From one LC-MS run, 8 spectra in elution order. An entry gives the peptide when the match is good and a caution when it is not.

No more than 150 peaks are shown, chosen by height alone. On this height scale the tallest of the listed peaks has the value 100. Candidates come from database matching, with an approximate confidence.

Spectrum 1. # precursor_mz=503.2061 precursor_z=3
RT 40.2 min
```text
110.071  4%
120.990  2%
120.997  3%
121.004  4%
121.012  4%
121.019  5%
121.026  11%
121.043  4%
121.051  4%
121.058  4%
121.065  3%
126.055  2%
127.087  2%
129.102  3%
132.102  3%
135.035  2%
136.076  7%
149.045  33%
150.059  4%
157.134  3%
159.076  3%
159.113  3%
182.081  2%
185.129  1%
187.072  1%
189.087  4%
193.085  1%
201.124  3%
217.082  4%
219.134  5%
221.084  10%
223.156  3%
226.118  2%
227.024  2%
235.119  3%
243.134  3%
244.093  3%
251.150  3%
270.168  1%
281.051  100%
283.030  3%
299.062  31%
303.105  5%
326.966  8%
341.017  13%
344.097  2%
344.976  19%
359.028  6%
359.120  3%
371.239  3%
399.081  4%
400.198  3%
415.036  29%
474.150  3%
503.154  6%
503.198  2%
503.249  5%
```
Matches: unidentified
Observed mass: 1506.596 Da

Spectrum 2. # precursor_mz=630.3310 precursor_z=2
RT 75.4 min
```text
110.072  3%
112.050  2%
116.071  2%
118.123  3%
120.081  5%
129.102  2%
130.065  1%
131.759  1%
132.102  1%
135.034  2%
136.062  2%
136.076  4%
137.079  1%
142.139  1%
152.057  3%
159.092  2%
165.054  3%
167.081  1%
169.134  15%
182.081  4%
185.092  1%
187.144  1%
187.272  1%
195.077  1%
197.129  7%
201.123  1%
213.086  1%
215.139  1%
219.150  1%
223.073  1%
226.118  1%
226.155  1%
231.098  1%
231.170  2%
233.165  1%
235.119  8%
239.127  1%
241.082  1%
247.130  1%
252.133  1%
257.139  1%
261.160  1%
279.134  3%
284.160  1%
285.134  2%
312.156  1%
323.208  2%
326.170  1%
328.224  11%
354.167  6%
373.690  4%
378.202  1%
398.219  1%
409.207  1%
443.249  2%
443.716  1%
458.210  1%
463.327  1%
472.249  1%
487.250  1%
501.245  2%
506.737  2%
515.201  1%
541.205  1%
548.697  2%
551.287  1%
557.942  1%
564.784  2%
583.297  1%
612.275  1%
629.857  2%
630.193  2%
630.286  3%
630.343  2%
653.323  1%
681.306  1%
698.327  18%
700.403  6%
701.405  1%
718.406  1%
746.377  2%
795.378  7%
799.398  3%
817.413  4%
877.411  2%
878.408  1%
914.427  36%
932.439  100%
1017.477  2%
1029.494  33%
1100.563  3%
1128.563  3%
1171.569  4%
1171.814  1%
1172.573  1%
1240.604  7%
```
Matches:
1) HPHFLNADPVL [highly likely]
Precursor error: +1.3 ppm
Explained intensity: 67%
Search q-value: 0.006
Observed mass: 1258.647 Da
Interpreted peaks:
132.102	y1
231.170	y2
328.224	y3
443.249	y4
235.119	b2
746.377	b6
373.690	b6++
817.413	b7
409.207	b7++
932.439	b8
1029.494	b9
1128.563	b10
564.784	b10++
354.167	b3-H2O
799.398	b7-H2O
914.427	b8-H2O
458.210	b8-NH3++
506.737	b9-NH3++
1100.563	a10
169.134	internal PV-CO
185.092	internal DP-CO
197.129	internal PV
213.086	internal DP
233.165	internal FL-CO
257.139	internal HF-CO
261.160	internal FL
285.134	internal HF
312.156	internal DPV
398.219	internal HFL
110.072	imm. H
120.081	imm. F

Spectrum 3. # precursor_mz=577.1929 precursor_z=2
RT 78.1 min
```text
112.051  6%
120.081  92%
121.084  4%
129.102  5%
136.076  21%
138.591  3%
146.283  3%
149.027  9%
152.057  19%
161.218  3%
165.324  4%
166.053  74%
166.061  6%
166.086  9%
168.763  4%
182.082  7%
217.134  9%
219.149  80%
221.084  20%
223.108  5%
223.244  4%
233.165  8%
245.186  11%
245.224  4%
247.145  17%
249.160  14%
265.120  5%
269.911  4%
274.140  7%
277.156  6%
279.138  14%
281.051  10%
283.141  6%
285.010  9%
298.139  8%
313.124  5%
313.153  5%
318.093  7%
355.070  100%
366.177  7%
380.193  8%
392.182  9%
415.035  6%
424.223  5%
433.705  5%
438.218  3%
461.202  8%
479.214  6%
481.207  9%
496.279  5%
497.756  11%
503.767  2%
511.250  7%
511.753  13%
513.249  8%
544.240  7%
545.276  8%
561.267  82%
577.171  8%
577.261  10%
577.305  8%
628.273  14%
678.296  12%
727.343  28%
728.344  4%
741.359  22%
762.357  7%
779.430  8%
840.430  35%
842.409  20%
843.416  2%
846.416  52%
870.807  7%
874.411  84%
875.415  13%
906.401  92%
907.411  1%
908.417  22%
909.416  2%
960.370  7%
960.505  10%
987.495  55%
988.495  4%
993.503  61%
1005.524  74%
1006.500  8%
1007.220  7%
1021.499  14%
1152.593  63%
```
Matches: no reliable match
Observed mass: 1152.371 Da

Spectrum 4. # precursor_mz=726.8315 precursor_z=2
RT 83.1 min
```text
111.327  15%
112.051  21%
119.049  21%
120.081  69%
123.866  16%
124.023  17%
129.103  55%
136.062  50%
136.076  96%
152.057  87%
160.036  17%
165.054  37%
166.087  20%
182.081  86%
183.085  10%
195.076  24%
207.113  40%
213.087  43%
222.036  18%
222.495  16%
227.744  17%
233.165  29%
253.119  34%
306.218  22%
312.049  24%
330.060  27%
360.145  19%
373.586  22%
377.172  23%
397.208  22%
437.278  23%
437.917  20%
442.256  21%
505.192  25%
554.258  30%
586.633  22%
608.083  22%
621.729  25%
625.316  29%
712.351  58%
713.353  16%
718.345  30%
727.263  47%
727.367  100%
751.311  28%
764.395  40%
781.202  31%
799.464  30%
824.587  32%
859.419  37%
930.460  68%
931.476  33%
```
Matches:
1) ETEYAFSLDSKY [almost certain]
Precursor error: +1.9 ppm
Explained intensity: 32%
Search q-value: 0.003
Observed mass: 1451.648 Da
Interpreted peaks:
182.081	y1
397.208	y3
625.316	y5
712.351	y6
859.419	y7
930.460	y8
213.087	b2-H2O
505.192	b4-H2O
120.081	imm. F
136.076	imm. Y
183.085	y1 13C
713.353	y6 13C

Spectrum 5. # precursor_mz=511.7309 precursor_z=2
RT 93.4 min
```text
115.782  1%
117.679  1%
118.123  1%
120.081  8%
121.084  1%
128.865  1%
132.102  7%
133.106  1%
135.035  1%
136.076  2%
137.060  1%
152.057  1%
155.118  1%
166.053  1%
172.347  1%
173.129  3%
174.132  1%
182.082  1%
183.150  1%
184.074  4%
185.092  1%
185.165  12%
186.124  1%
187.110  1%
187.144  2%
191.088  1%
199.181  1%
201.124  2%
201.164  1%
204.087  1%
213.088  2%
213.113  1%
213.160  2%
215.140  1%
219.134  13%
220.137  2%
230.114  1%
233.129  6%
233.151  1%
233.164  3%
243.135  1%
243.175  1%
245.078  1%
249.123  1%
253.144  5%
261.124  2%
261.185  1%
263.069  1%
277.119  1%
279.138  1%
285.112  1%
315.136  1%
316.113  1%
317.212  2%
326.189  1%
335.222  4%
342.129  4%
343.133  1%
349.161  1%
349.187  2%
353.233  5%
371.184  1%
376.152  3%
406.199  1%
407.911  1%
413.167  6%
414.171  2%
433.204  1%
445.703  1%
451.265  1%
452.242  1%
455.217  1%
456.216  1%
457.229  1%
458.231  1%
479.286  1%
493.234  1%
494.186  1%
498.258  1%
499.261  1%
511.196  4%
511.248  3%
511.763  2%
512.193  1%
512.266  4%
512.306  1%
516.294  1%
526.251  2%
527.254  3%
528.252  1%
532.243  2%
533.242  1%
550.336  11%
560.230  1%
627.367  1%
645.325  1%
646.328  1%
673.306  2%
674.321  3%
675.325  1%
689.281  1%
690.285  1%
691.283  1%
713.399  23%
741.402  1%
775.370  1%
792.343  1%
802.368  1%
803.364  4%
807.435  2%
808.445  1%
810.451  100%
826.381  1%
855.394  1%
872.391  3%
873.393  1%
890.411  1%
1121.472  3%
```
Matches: no confident match
Observed mass: 1021.447 Da

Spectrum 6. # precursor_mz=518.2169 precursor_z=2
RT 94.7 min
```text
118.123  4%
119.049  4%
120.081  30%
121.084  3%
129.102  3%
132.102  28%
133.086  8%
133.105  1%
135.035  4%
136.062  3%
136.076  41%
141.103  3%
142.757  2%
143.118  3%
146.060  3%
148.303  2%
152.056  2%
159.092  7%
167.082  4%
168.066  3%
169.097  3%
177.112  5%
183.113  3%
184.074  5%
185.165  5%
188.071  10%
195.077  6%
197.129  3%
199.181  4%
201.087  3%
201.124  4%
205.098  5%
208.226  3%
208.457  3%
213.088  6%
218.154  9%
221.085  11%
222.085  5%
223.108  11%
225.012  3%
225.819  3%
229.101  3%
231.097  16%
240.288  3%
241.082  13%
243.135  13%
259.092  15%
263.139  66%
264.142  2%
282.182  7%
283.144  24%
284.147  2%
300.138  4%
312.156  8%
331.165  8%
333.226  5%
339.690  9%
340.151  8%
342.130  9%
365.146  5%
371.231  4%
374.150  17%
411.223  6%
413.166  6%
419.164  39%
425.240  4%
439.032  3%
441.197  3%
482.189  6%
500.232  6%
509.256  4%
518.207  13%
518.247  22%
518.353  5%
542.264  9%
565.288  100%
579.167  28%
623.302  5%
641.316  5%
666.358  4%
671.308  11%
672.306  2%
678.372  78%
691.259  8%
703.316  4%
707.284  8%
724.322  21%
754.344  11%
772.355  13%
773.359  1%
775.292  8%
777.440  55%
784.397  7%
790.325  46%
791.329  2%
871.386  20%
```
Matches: not identified
Observed mass: 1034.419 Da

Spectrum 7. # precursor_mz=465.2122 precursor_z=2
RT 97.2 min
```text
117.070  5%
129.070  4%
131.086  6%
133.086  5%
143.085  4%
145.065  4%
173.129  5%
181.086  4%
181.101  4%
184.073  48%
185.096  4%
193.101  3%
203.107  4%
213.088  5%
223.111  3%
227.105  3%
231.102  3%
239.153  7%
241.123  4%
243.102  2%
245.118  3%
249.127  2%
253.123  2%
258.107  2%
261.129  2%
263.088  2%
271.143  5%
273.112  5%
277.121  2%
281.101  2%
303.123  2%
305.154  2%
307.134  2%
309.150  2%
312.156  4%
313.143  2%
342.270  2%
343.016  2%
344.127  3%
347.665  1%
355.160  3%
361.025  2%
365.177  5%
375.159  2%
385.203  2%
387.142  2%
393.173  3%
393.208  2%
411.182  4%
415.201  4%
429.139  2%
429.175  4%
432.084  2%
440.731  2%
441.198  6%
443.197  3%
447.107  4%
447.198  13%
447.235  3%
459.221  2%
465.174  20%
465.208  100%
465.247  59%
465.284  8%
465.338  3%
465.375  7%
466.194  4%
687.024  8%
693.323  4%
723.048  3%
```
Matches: no peptide assigned
Observed mass: 928.410 Da

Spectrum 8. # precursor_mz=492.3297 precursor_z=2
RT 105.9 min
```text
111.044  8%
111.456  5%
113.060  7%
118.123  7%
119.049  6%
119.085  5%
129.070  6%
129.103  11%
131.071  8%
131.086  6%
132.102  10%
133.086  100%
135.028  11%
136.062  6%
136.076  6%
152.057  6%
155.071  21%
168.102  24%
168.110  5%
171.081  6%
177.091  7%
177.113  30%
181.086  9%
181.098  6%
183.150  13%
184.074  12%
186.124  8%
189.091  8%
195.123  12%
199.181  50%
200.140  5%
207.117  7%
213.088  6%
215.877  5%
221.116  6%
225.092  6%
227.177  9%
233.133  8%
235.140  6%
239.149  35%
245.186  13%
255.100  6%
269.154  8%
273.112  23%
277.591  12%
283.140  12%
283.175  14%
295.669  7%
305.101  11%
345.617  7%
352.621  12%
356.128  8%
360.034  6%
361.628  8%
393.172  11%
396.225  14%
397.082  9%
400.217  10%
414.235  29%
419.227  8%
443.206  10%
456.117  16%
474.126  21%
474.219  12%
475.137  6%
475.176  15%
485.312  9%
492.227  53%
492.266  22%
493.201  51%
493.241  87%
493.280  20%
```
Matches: no peptide assigned
Observed mass: 982.645 Da

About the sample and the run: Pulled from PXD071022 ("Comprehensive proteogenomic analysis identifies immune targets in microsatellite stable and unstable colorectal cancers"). The sample material stems from Homo sapiens. Conditions of this sample: material: primary tumor tissue (rectum); clinical group: rectum adenocarcinoma; extract: HLA class I peptides (W6/32 immunoprecipitation). Enzyme: none (no digestion step). MS/MS acquired on Orbitrap Ascend.